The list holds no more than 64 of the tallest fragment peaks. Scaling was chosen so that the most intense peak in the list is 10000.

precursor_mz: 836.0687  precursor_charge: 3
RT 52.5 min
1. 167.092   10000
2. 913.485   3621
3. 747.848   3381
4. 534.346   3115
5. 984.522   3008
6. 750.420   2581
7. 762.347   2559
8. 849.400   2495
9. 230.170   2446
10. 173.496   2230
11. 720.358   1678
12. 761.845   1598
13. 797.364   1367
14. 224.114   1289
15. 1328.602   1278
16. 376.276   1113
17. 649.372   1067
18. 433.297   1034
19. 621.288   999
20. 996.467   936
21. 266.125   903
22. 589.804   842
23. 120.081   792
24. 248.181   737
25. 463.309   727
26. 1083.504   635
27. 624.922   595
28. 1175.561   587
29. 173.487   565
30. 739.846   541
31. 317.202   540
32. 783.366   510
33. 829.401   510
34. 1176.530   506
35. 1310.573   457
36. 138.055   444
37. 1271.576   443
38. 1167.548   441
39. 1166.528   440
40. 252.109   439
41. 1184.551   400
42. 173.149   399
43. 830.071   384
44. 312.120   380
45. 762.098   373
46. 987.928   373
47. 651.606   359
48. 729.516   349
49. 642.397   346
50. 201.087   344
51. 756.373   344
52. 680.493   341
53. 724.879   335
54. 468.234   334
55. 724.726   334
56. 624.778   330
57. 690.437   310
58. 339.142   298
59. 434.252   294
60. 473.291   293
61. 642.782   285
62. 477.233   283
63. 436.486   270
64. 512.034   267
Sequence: (+229.16)-SC(+57.02)SGVEFSTSGH(+57.02)AYTDTGK(+229.16), 90%
Theoretical neutral mass: 2505.1848 Da
Error: -0.2 ppm
Explained intensity: 58%
Cleavages seen: 17 of 18
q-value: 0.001
Neutral mass: 2505.184 Da
Residues the ladder does not order: S3-G4
Matched peaks:
m/z 120.081: immonium F
m/z 224.114: int(GH(+57.02)-CO)
m/z 230.170: cleaved tag
m/z 252.109: int(GH(+57.02))
m/z 266.125: int(H(+57.02)A)
m/z 317.202: b_1
m/z 339.142: int(SGH(+57.02))
m/z 376.276: y_1
m/z 433.297: y_2
m/z 477.233: b_2
m/z 534.346: y_3
m/z 589.804: y_8++
m/z 621.288: b_4
m/z 649.372: y_4
m/z 720.358: b_5
m/z 750.420: y_5
m/z 761.845: b_12++
m/z 762.347: b_12++ isotope
m/z 797.364: b_13++
m/z 829.401: y_13++
m/z 830.071: precursor-H2O+++
m/z 849.400: b_6
m/z 913.485: y_6
m/z 984.522: y_7
m/z 996.467: b_7
m/z 1083.504: b_8
m/z 1166.528: b_9-H2O
m/z 1184.551: b_9
m/z 1271.576: b_10
m/z 1328.602: b_11

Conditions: Taxonomy: Sus scrofa domesticus. The enzyme used for digestion was trypsin. Instrument = Orbitrap Fusion; fragmentation = HCD.